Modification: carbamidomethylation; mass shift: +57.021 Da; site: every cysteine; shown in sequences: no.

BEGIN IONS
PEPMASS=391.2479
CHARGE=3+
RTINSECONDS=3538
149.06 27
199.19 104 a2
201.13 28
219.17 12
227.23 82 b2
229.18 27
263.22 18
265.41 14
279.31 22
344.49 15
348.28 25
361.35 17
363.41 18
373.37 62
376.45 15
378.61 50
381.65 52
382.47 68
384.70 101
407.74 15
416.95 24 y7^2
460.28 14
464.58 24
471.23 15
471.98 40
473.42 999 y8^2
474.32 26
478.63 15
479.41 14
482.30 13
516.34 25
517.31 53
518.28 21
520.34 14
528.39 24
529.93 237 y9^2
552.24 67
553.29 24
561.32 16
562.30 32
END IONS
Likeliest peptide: ILLEKDVITK (confident)
Molecular formula: C54H98N12O16; Calculated monoisotopic mass: 1170.7224 Da; Share of listed intensity explained: 59%; Backbone bonds with an ion: 3 of 9; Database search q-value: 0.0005; Precursor neutral mass: 1170.722 Da; Order taken from the database: E4-K10

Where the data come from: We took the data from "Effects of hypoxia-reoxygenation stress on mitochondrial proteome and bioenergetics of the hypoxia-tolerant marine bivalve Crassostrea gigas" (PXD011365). Derived from Magallana gigas. The digest was prepared with trypsin. Precursors were fragmented using CID. MS2 resolution: low (0.5 m/z tolerance).